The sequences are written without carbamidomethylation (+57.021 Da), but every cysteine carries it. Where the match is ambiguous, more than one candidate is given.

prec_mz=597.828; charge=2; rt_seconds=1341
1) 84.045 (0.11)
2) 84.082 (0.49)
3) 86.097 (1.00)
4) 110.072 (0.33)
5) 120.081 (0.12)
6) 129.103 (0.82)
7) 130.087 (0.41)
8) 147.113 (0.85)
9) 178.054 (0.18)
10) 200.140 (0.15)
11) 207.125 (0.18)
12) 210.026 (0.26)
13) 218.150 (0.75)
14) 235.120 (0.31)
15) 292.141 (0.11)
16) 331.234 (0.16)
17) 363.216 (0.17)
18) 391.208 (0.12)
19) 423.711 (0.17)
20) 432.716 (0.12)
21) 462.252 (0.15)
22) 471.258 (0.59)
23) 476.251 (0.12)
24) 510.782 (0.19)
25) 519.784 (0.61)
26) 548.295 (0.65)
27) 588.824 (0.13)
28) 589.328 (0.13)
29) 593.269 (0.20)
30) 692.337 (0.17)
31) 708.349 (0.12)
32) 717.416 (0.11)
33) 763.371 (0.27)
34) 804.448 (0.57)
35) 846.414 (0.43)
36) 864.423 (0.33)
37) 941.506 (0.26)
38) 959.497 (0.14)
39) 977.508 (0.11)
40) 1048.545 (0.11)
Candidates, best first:
* VGPHSDVATLAK [0.99]
Modifications: none | Calculated mass: 1193.6404 Da | Bond coverage: 11 of 11 | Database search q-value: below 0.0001 | Protein: Ornithine carbamoyltransferase, mitochondrial (FUG_LOCUS356270, A0A2H3FK17) | Residues: 134-145 | Protein's organism: Gibberella zeae | Neutral mass: 1193.641 Da | Order taken from the database: none
Peak assignments: [(147.11, "y1"), (218.15, "y2"), (331.23, "y3"), (717.42, "y7"), (804.45, "y8"), (941.51, "y9"), (471.26, "y9++"), (519.78, "y10++"), (548.30, "y11++"), (391.21, "b4"), (593.27, "b6"), (692.34, "b7"), (763.37, "b8"), (864.42, "b9"), (432.72, "b9++"), (977.51, "b10"), (1048.55, "b11"), (130.09, "y1-NH3"), (200.14, "y2-H2O"), (462.25, "y9-H2O++"), (510.78, "y10-H2O++"), (846.41, "b9-H2O"), (423.71, "b9-H2O++"), (959.50, "b10-H2O"), (129.10, "a2"), (363.22, "a4"), (588.82, "precursor-H2O++"), (207.13, "int(PH-CO)"), (235.12, "int(PH)"), (292.14, "int(GPH)"), (84.08, "Imm-K-NH3"), (86.10, "Imm-L/I"), (110.07, "Imm-H"), (589.33, "precursor-H2O++ M+1")]

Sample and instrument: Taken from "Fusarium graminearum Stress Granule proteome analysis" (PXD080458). The sample was obtained from Fusarium graminearum. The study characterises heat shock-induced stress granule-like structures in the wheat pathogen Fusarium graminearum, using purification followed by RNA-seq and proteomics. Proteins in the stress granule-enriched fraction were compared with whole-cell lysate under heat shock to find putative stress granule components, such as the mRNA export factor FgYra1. Conditions of this sample: extract: stress granule-enriched fraction. The peptides result from digestion with trypsin. Measurements were performed with Q Exactive as the instrument.